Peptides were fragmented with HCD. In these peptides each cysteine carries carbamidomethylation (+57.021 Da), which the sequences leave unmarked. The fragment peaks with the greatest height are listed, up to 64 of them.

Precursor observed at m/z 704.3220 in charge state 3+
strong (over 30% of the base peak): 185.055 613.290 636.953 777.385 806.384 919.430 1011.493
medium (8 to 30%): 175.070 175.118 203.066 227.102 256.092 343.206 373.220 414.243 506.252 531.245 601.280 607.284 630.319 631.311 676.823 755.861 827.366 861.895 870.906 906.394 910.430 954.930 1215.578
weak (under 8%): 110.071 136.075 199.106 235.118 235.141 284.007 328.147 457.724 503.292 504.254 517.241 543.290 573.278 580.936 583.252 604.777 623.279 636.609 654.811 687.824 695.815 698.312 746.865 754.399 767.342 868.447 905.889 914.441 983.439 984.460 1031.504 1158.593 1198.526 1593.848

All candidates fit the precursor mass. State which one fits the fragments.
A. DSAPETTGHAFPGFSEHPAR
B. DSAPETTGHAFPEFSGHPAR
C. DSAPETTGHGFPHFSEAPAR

C
Matching the b and y ions to the spectrum gives 9 for A, 9 for B and 17 for C.

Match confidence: near certain, 99%
Fragment annotation: {"175.118": "y1", "343.206": "y3", "414.243": "y4", "543.290": "y5", "630.319": "y6", "777.385": "y7", "914.441": "y8", "457.724": "y8 2+", "1011.493": "y9", "506.252": "y9 2+", "1215.578": "y11", "676.823": "y12 2+", "755.861": "y14 2+", "806.384": "y15 2+", "870.906": "y16 2+", "919.430": "y17 2+", "203.066": "b2", "613.290": "y6-NH3", "861.895": "y16-H2O 2+", "910.430": "y17-H2O 2+", "185.055": "b2-H2O", "256.092": "b3-H2O", "175.070": "a2", "698.312": "precursor-H2O 3+", "199.106": "PE-CO internal", "227.102": "PE internal", "235.118": "PH internal", "328.147": "PET internal", "623.279": "PETTGH internal", "110.071": "Imm-H"}